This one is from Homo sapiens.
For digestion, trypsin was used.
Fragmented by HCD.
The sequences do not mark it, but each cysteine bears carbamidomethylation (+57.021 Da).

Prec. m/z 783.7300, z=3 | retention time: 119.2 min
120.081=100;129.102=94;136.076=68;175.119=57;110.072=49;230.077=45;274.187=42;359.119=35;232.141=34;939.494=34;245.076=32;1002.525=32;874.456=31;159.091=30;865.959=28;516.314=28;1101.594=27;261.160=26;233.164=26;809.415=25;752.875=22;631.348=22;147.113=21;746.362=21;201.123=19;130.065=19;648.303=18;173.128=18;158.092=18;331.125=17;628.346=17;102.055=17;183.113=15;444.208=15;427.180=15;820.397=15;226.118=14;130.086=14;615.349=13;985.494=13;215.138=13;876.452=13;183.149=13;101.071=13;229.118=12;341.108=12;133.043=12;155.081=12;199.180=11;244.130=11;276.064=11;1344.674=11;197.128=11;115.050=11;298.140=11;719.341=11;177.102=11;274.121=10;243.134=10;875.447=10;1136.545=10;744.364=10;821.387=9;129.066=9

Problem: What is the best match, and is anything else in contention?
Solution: GGDEIFLLCDKVQKDDIEVR (prob. 99%)

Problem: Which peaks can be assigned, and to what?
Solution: 101.071 = immonium Q, 102.055 = immonium E, 115.050 = b2, 120.081 = immonium F, 133.043 = immonium C(cam), 158.092 = y1-NH3, 175.119 = y1, 201.123 = int. DI-CO, 215.138 = int. EI-CO, 229.118 = int. DI, 230.077 = b3, 233.164 = int. IF-CO, 243.134 = int. EI, 244.130 = int. DK, 245.076 = int. DE, 261.160 = int. IF, 274.121 = int. LC, 274.187 = y2, 276.064 = int. CD, 331.125 = a4, 341.108 = b4-H2O, 359.119 = b4, 516.314 = y4, 615.349 = y10²⁺, 744.364 = y12-NH3²⁺, 746.362 = y6, 752.875 = y12²⁺, 809.415 = y13²⁺, 865.959 = y14²⁺, 874.456 = y7, 939.494 = y15²⁺, 985.494 = y8-NH3, 1002.525 = y8, 1101.594 = y9

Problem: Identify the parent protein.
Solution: Proto-oncogene c-Rel (REL, Q04864), residues 200 to 219.

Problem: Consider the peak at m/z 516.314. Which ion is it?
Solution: m/z 516.314 corresponds to y4, i.e. the last 4 residues (IEVR), charge 1+.

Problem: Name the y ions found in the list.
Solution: y1, y2, y4, y6, y7, y8, y9, y10, y12, y13, y14 and y15.